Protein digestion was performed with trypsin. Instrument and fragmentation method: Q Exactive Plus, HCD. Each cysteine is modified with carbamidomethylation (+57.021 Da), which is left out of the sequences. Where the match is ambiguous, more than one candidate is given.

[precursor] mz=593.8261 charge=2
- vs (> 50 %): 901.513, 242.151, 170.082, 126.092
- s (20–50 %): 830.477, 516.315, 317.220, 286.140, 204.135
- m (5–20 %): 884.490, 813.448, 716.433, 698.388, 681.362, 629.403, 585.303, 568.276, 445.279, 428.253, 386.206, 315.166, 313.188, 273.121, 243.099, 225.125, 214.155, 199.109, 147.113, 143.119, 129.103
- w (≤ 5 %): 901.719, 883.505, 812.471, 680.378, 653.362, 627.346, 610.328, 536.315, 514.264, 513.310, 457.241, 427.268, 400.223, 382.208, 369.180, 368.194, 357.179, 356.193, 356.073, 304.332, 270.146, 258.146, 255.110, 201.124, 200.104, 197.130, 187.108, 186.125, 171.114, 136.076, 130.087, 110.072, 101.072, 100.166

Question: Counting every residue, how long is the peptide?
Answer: Residues: 11.

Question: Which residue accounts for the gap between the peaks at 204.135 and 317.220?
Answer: Taking the difference yields 113.085, in agreement with leucine or isoleucine (L/I), residue mass 113.084.

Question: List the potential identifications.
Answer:
1. AK[+86.0004]ANSLAQLGK (confidence 0.99)

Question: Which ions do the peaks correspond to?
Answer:
901.513 y9
242.151 internal QL
286.140 b2
830.477 y8
204.135 y2
317.220 y3
516.315 y5
716.433 y7
313.188 internal LAQ
129.103 y1-18
445.279 y4
428.253 y4-17
214.155 internal QL-28
629.403 y6
884.490 y9-17
386.206 internal ANSL
147.113 y1
143.119 internal LG-28
315.166 internal NSL
813.448 y8-17
273.121 internal ANS
200.104 internal AQ
171.114 internal LG
357.179 b3
130.087 y1-17
427.268 y4-18
186.125 y2-18
201.124 internal SL
812.471 y8-18
883.505 y9-18
187.108 y2-17
101.072 Imm-Q
258.146 a2
255.110 internal ANS-18
400.223 internal SLAQ

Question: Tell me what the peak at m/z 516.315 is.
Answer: m/z 516.315, ion y5, the last 5 residues (AQLGK), charge 1+.

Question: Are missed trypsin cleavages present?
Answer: There are none.

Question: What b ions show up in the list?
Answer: b2 and b3.

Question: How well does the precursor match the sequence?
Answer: The theoretical value, m/z 593.8250, yields a relative error of +1.9 ppm.